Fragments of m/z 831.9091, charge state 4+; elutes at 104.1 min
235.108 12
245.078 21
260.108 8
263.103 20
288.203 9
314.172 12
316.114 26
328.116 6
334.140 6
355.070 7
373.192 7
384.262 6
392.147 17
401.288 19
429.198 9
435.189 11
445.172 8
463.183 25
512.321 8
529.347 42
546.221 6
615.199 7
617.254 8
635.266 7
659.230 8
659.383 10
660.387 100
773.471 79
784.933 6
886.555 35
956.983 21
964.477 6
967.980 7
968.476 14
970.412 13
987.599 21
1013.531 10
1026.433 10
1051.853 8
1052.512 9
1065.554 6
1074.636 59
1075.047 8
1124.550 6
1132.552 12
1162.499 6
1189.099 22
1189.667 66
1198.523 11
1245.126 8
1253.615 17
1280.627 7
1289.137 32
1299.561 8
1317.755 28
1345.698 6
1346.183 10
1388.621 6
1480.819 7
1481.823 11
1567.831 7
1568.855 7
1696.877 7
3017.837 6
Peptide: TAFDEAIAELDTLSEESYKDSTLIMQLLR plus a sodium ion in place of a proton (+21.982 Da), site not determined - 0.90
From protein: 14-3-3 protein zeta/delta (YWHAZ, P63104)
Position in protein: 194-222
Observed mass: 3323.607 Da
Labelled peaks:
235.108 → internal FD-28
245.078 → internal DE
260.108 → internal MQ
263.103 → internal FD
288.203 → y2
314.172 → internal EAI
316.114 → internal DEA
334.140 → internal AFD
373.192 → internal IMQ
384.262 → y3-17
392.147 → internal FDE
401.288 → y3
429.198 → internal DEAI
435.189 → b4
463.183 → internal AFDE
512.321 → y4-17
529.347 → y4
546.221 → b5-18
617.254 → b6-18
635.266 → b6
659.383 → y11(2+)
660.387 → y5
773.471 → y6
886.555 → y7
956.983 → y16(2+)
987.599 → y8
1013.531 → y17(2+)
1074.636 → y9
1132.552 → y19(2+)
1189.099 → y20(2+)
1189.667 → y10
1198.523 → b11
1253.615 → y21(2+)
1280.627 → y22-17(2+)
1289.137 → y22(2+)
1299.561 → b12
1317.755 → y11
1345.698 → y23(2+)
1480.819 → y12
1481.823 → y12 isotope
1567.831 → y13
1696.877 → y14

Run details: The sample is from Homo sapiens. Conditions of this sample: strain: MDA-MB-231; material: conditioned medium (secretome); health: breast cancer; time: 48 h conditioning. Cleaved with trypsin. Spectra from Q Exactive HF.